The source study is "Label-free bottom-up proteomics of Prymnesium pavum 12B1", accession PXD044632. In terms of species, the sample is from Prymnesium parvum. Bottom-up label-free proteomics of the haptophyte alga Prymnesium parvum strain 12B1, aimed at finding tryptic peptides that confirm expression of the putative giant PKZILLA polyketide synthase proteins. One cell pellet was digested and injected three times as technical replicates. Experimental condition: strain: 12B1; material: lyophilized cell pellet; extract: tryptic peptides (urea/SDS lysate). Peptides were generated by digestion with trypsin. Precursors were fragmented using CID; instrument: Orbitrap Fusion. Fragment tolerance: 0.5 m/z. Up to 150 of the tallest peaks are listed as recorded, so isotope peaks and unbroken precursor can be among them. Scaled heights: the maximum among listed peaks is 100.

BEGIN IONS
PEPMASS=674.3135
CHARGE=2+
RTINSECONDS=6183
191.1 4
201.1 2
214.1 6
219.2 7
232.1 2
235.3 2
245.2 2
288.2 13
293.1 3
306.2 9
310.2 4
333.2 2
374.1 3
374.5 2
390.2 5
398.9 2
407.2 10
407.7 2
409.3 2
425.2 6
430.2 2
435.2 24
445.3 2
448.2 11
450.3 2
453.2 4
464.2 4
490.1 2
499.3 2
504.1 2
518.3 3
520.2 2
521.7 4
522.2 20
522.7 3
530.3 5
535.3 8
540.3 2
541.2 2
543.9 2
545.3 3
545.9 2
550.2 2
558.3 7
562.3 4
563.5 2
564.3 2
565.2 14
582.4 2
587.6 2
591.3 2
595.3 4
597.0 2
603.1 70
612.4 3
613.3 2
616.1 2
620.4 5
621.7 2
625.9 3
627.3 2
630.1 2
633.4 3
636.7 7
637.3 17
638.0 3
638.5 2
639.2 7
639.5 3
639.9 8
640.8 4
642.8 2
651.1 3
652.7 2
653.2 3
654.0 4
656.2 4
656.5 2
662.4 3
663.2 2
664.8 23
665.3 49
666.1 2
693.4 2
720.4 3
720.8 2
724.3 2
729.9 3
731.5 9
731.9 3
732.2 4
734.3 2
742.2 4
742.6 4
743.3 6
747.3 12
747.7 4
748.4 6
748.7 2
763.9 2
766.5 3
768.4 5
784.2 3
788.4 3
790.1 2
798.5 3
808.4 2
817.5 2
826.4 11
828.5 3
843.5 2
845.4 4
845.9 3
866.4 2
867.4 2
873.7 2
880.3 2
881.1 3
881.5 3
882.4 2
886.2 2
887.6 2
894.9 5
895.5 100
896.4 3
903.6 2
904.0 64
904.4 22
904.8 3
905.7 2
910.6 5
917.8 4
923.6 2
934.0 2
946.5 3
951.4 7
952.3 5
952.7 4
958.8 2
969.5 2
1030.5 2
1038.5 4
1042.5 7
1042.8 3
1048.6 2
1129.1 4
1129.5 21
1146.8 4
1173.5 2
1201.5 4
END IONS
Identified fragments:
| m/z | ion |
|---|---|
| 895.5 | y7 |
| 665.3 | precursor-18^2+ |
| 435.2 | b4-18 |
| 1129.5 | y9 |
| 522.2 | y4 |
| 565.2 | y9^2+ |
| 288.2 | b3-18 |
| 826.4 | b7 |
| 448.2 | y7^2+ |
| 407.2 | y3-18 |
| 306.2 | b3 |
| 1042.5 | y8 |
| 219.2 | b2 |
| 310.2 | y2 |
| 1038.5 | b9 |
| 1201.5 | b10 |
| 453.2 | b4 |
| 191.1 | a2 |
| 896.4 | y7 isotope |
| 808.4 | b7-18 |
| 201.1 | b2-18 |
What it could be:
#1 AFSFPFEPDYK, probability 99%
Elemental formula: C67H86N12O18; Cleavages seen: 6 of 10; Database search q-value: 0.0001; Organism: Prymnesium parvum